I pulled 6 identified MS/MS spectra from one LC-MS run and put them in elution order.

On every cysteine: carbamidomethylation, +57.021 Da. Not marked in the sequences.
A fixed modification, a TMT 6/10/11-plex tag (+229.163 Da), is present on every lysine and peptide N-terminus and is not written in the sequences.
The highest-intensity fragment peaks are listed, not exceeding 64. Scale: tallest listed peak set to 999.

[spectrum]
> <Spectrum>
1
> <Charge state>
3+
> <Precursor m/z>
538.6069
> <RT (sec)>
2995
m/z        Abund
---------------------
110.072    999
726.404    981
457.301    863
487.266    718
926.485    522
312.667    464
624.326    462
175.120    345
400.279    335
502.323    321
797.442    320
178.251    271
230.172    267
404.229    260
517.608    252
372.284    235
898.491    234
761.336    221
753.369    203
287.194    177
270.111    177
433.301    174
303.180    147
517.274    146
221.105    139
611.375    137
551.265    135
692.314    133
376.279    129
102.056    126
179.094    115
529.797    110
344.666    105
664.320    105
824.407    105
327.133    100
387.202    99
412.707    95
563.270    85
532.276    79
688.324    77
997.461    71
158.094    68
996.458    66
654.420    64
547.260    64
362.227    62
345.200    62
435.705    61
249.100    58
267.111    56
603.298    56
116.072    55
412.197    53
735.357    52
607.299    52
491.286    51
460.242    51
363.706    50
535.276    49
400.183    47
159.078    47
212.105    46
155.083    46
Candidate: GIGPGDAEHM(ox)TQR, probability 0.99
Mods: oxidation on M10; Error: +9.8 ppm; Order taken from the database: P4-G5
Peak labels:
175.120	y1
303.180	y2
404.229	y3
551.265	y4
688.324	y5
344.666	y5^2
287.194	b1
400.279	b2
457.301	b3
611.375	b5
726.404	b6
797.442	b7
926.485	b8
532.276	b9^2
158.094	y1-NH3
387.202	y3-NH3
487.266	y4-CH4SO
624.326	y5-CH4SO
312.667	y5-CH4SO^2
753.369	y6-CH4SO
400.183	y6-H2O^2
824.407	y7-CH4SO
435.705	y7-H2O^2
996.458	y9-CH4SO
372.284	a2
898.491	a8
517.274	parent-CH4SO^3
155.083	GP internal
212.105	GPG internal
249.100	EH-H2O internal
267.111	EH internal
270.111	PGD internal
327.133	GPGD internal
102.056	Imm-E
110.072	Imm-H
230.172	whole tag
517.608	parent-CH4SO^3 iso1
997.461	y9-CH4SO iso1

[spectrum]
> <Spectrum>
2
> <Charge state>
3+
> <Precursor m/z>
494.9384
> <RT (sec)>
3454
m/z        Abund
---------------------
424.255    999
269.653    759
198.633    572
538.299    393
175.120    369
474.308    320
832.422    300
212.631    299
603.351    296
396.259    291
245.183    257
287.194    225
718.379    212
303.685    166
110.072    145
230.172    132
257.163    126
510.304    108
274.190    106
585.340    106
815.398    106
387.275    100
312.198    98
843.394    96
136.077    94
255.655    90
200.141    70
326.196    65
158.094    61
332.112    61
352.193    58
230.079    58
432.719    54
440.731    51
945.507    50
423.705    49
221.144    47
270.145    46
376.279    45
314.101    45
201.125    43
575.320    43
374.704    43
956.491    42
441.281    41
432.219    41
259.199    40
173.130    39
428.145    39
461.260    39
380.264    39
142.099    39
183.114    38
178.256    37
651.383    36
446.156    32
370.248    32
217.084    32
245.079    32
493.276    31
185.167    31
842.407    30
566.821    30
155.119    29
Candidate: GHNLNDESLVR, probability 0.99
Mods: only the fixed ones; Error: +9.7 ppm; Order taken from the database: none
Peak labels:
175.120	y1
274.190	y2
387.275	y3
474.308	y4
603.351	y5
718.379	y6
832.422	y7
945.507	y8
287.194	b1
424.255	b2
212.631	b2^2
538.299	b3
269.653	b3^2
651.383	b4
326.196	b4^2
440.731	b6^2
158.094	y1-NH3
257.163	y2-NH3
370.248	y3-NH3
585.340	y5-H2O
815.398	y7-NH3
374.704	b5-NH3^2
432.219	b6-NH3^2
259.199	a1
396.259	a2
510.304	a3
173.130	SL-CO internal
183.114	SL-H2O internal
201.125	SL internal
217.084	ES internal
230.079	ND internal
245.079	DE internal
314.101	DES-H2O internal
332.112	DES internal
446.156	NDES internal
110.072	Imm-H
230.172	whole tag

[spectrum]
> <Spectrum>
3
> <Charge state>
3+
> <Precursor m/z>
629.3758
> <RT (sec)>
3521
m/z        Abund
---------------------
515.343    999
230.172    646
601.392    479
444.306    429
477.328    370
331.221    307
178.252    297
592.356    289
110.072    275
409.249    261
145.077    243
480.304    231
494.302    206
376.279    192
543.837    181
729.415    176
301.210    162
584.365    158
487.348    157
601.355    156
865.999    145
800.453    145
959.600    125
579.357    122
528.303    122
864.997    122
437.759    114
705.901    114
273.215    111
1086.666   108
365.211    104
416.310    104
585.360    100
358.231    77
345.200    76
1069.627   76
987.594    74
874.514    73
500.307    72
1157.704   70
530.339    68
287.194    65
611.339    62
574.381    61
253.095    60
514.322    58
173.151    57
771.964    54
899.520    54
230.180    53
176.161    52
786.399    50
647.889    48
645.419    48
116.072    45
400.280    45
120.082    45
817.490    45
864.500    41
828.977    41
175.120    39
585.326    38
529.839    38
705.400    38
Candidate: DKDGIVAHN(deam)TK, probability 0.99
Mods: deamidation on N9; Error: +9.4 ppm; Order taken from the database: K2-D3
Peak labels:
376.279	y1
477.328	y2
592.356	y3
729.415	y4
365.211	y4^2
800.453	y5
899.520	y6
1069.627	y8
345.200	b1
817.490	b3
409.249	b3^2
874.514	b4
437.759	b4^2
987.594	b5
494.302	b5^2
1086.666	b6
543.837	b6^2
1157.704	b7
579.357	b7^2
647.889	b8^2
705.400	b9^2
959.600	a5
110.072	Imm-H
230.172	whole tag

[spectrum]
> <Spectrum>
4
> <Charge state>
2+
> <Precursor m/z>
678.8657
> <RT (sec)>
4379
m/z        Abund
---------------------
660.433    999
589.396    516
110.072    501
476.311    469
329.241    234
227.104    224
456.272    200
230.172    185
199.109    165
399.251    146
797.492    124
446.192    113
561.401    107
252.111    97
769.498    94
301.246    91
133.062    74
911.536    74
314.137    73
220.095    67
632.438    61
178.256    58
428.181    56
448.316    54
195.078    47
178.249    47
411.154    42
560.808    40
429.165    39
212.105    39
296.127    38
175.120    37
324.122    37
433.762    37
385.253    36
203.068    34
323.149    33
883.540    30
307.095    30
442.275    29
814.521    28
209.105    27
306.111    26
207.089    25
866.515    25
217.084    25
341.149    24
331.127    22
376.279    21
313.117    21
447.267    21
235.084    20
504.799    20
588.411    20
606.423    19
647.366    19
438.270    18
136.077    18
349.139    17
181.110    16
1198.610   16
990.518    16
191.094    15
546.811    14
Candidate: VFIAHNPESN, probability 0.99
Mods: only the fixed ones; Error: +9.7 ppm; Order taken from the database: none
Peak labels:
133.062	y1
220.095	y2
349.139	y3
446.192	y4
329.241	b1
476.311	b2
589.396	b3
660.433	b4
797.492	b5
399.251	b5^2
911.536	b6
456.272	b6^2
504.799	b7^2
203.068	y2-NH3
331.127	y3-H2O
428.181	y4-H2O
429.165	y4-NH3
447.267	b6-H2O^2
560.808	b8-NH3^2
301.246	a1
448.316	a2
561.401	a3
632.438	a4
769.498	a5
883.540	a6
181.110	AH-CO internal
199.109	PE-CO internal
209.105	AH internal
212.105	NP internal
217.084	ES internal
227.104	PE internal
252.111	HN internal
296.127	PES-H2O internal
314.137	PES internal
323.149	AHN internal
341.149	NPE internal
110.072	Imm-H
230.172	whole tag

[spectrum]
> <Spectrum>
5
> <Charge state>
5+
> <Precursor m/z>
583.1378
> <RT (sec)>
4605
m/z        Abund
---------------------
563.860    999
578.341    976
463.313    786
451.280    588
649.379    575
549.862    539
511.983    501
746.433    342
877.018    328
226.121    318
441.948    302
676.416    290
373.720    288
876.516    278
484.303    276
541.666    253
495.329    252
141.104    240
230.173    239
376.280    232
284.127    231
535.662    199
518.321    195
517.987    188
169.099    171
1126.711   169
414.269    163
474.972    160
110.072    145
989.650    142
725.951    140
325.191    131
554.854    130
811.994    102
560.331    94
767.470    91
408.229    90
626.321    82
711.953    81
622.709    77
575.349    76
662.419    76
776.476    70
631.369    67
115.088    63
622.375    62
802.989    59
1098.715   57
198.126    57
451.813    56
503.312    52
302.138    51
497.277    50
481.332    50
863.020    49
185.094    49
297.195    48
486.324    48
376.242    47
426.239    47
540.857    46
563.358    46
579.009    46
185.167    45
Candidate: KLTTSHPQVTAELVSDPADSK, probability 0.99
Mods: only the fixed ones; Error: +8.8 ppm; Order taken from the database: K1-T4, P7-Q8, V14-D16
Peak labels:
376.280	y1
463.313	y2
578.341	y3
649.379	y4
325.191	y4^2
746.433	y5
373.720	y5^2
451.813	b4^2
989.650	b5
495.329	b5^2
1126.711	b6
563.860	b6^2
376.242	b6^3
676.416	b8^2
451.280	b8^3
725.951	b9^2
484.303	b9^3
776.476	b10^2
517.987	b10^3
811.994	b11^2
541.666	b11^3
876.516	b12^2
622.375	b13^3
560.331	y3-H2O
631.369	y4-H2O
486.324	b5-H2O^2
554.854	b6-H2O^2
767.470	b10-H2O^2
802.989	b11-H2O^2
1098.715	a6
141.104	PA-CO internal
169.099	PA internal
198.126	PQ-CO internal
226.121	PQ internal
284.127	DPA internal
302.138	TAE internal
426.239	PQVT internal
497.277	PQVTA internal
626.321	PQVTAE internal
110.072	Imm-H
230.173	whole tag
518.321	b10^3 iso1
622.709	b13^3 iso1
877.018	b12^2 iso1

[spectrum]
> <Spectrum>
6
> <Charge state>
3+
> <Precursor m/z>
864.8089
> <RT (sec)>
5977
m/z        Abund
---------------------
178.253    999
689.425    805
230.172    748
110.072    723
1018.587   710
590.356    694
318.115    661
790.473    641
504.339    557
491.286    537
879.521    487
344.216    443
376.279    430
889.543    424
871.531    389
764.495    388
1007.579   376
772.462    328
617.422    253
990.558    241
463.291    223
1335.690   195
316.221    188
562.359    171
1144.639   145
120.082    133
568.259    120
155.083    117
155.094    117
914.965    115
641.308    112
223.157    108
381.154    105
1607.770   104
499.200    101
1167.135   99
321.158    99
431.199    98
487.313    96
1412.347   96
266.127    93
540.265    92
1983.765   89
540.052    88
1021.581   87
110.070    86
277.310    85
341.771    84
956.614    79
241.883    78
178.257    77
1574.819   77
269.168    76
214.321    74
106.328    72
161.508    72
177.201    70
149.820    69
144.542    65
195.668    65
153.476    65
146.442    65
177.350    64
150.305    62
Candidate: NFVVTVEPGM(diox)LHQDFIQK, probability 0.85
Mods: dioxidation on M10; Error: +8.7 ppm; Order taken from the database: P8-M10
Peak labels:
376.279	y1
504.339	y2
617.422	y3
764.495	y4
879.521	y5
1007.579	y6
1144.639	y7
344.216	b1
491.286	b2
590.356	b3
689.425	b4
790.473	b5
889.543	b6
1018.587	b7
1335.690	b10
914.965	b14^2
487.313	y2-NH3
990.558	y6-NH3
772.462	b5-H2O
871.531	b6-H2O
316.221	a1
463.291	a2
562.359	a3
155.083	PG internal
266.127	HQ internal
318.115	PGM(diox) internal
381.154	HQD internal
431.199	PGM(diox)L internal
568.259	PGM(diox)LH internal
110.072	Imm-H
120.082	Imm-F
230.172	whole tag

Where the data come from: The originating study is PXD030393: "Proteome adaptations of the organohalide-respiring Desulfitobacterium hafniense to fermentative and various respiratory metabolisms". The sample analysed here came from Desulfitobacterium hafniense DCB-2. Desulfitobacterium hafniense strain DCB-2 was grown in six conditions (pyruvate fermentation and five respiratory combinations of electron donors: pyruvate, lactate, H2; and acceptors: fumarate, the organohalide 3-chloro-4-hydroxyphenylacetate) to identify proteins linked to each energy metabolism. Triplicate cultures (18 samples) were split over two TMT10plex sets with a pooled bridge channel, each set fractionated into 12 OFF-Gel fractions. The protease used was trypsin. Acquisition: HCD on Orbitrap Fusion Lumos.